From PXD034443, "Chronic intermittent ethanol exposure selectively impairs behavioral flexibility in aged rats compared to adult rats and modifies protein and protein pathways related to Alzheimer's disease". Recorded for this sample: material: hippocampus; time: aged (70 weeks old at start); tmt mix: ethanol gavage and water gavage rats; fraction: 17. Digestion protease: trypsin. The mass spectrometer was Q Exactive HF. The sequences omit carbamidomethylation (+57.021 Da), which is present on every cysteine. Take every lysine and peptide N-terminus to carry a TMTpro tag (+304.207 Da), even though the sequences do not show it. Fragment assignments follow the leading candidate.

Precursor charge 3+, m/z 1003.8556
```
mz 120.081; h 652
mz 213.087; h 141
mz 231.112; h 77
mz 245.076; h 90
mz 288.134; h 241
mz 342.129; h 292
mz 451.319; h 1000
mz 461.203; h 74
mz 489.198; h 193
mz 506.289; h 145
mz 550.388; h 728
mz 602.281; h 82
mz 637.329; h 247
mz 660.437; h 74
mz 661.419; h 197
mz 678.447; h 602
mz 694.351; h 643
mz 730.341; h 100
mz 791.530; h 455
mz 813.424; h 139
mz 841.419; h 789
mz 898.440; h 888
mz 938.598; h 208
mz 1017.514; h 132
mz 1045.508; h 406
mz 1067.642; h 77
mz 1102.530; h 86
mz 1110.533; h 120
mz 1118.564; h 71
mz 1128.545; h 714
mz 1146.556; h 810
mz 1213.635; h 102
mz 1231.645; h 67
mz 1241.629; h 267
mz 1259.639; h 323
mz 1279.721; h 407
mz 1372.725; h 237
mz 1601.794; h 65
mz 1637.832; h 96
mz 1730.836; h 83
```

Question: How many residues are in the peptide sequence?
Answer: The peptide has 22 residues.

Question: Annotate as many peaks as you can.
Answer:
y1+ +K	451.319
y2+ +V	550.388
y3+ +Q	678.447
y4+ +L	791.530
y5+ +F	938.598
y6+ +E	1067.642
y8+ +PD	1279.721
y12+	1637.832
b2+ +SN	506.289
b3+ +M	637.329
b4+ +G	694.351
b5+ +F	841.419
b6+ +G	898.440
b7+ +F	1045.508
b8+ +T	1146.556
b9+ +I	1259.639
b10+ +I	1372.725
b13+ +GGD	1601.794
b14+ +E	1730.836
y3-H2O+	660.437
y3-NH3+	661.419
b8-H2O+	1128.545
b9-H2O+	1241.629
a5+	813.424
a7+	1017.514
a8+	1118.564
a9+	1231.645
int. PD	213.087
int. DE	245.076
int. DEP	342.129
int. PDEF	489.198
int. PDEFL	602.281
int. PDEFLQ	730.341
immonium F	120.081

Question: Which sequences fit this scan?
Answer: SNMGFGFTIIGGDEPDEFLQVK [99%]

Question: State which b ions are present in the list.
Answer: b2, b3, b4, b5, b6, b7, b8, b9, b10, b13 and b14.

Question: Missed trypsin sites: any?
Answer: Missed cleavages: none.

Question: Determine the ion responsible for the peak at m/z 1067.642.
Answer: The m/z 1067.642 peak is y6+, meaning the last 6 residues (EFLQVK), charge 1+.